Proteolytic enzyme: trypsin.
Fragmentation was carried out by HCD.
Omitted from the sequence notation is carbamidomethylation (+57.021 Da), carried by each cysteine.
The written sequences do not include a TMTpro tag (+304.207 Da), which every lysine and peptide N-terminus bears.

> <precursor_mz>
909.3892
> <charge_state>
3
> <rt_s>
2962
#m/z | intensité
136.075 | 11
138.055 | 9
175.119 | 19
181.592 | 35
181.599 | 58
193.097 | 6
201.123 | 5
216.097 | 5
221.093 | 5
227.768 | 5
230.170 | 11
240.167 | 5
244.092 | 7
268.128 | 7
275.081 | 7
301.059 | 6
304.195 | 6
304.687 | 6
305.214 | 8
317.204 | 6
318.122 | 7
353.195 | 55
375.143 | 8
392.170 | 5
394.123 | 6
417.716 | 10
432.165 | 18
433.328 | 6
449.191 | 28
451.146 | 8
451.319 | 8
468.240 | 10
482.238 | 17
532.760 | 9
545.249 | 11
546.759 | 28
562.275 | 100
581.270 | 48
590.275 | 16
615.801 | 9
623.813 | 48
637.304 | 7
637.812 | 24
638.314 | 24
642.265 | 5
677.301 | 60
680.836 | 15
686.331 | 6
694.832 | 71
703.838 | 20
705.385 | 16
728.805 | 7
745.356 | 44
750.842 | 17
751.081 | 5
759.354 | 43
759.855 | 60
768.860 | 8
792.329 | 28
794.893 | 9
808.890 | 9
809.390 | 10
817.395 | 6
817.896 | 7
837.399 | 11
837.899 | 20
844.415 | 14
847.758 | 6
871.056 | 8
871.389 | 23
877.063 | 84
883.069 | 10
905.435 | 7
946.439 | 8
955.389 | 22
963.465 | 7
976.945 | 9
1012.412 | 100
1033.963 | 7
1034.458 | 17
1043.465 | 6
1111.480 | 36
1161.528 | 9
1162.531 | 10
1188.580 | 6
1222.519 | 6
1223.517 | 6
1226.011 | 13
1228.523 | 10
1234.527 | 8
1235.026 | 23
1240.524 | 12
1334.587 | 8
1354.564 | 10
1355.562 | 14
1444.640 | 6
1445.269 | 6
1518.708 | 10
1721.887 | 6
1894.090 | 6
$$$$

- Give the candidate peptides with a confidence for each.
  REDEEES[Phospho]LNEVGYDDIGGCR
Estimated confidence: 0.99

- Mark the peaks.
  y1+: 175.119
y3+: 392.170
y4+: 449.191
y5+: 562.275
y6+: 677.301
y7+: 792.329
y8+: 955.389
y9+: 1012.412
y10+: 1111.480
y11+: 1240.524
y12+: 1354.564
b3+: 705.385
b3++: 353.195
b4++: 417.716
b5+: 963.465
b5++: 482.238
b6++: 546.759
y2-NH3+: 318.122
y3-NH3+: 375.143
y4-NH3+: 432.165
y5-NH3+: 545.249
y11-H2O+: 1222.519
b4-NH3+: 817.395
b5-NH3+: 946.439
b7-H3PO4+: 1161.528
b7-H3PO4++: 581.270
b8-NH3+: 1355.562
b8-H3PO4++: 637.812
b9-H3PO4++: 694.832
b10-H3PO4++: 759.354
b11-H3PO4++: 808.890
b12-H3PO4++: 837.399
b15-H3PO4++: 1033.963
internal GY-CO: 193.097
internal NE-CO: 216.097
internal GY: 221.093
internal NE: 244.092
internal GGC: 275.081
internal YDD: 394.123
internal GYDD: 451.146
imm. Y: 136.075
whole tag: 305.214
b8-H3PO4++ isotope: 638.314
b10-H3PO4++ isotope: 759.855
b11-H3PO4++ isotope: 809.390
b12-H3PO4++ isotope: 837.899
b7-H3PO4+ isotope: 1162.531
y11-H2O+ isotope: 1223.517

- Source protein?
  Transitional endoplasmic reticulum ATPase (Vcp, Q01853), residues 191 to 210.

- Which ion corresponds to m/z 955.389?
  At m/z 955.389: y8+, corresponding to the last 8 residues (YDDIGGCR), charge 1+.